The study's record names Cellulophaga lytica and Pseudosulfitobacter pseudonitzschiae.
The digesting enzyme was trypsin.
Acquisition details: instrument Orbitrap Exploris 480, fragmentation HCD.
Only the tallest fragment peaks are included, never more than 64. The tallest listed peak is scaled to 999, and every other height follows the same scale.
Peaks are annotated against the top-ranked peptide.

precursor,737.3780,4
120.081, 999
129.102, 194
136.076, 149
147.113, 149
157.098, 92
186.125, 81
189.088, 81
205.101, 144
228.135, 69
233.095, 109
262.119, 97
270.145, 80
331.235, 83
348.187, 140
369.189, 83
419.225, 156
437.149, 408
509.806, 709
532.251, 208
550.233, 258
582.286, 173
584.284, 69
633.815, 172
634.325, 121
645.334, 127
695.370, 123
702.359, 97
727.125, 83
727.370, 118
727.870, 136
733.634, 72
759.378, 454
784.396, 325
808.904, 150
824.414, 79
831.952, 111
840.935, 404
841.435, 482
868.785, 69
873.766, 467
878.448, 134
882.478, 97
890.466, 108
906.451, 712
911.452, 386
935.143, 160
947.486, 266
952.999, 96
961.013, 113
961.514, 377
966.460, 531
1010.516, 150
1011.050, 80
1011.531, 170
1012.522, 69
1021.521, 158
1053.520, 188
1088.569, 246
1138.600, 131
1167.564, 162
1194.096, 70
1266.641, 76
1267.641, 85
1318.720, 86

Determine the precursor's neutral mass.
M = (m/z − 1.00728) × 4 = 2945.483 Da.

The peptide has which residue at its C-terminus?
Lysine (K).

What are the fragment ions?
- y1 +K, 147.11
- y3 +SN, 348.19
- y4 +A, 419.23
- y5 +Y, 582.29
- y6 +L, 695.37
- y7 +E, 824.41
- y8 +S, 911.45
- y9 +V, 1010.52
- y10 +K, 1138.60
- y11 +E, 1267.64
- y11 2+, 634.33
- y12 2+ +W, 727.37
- y13 2+ +N, 784.40
- y14 2+ +I, 840.94
- y15 2+ +V, 890.47
- y16 2+ +N, 947.49
- b3 +RPD, 369.19
- b4 +Y, 532.25
- b5 +I, 645.33
- b6 +G, 702.36
- b7 +G, 759.38
- b8 +F, 906.45
- b9 +F, 1053.52
- b10 +N, 1167.56
- b10 2+, 584.28
- b11 +V, 1266.64
- b11 2+, 633.82
- y1-H2O, 129.10
- y17-NH3 2+, 1012.52
- a8, 878.45
- IN internal, 228.14
- FN internal, 262.12
- Imm-F, 120.08
- Imm-Y, 136.08
- y12 2+ M+1, 727.87
- y14 2+ M+1, 841.44

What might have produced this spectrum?
- RPDYIGGFFNVINWEKVSELYASNK (near certain)

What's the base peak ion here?
Ion: Imm-F. m/z: 120.081. Corresponds to the immonium ion of phenylalanine.

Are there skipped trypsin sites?
Yes: after K16 (1 in all).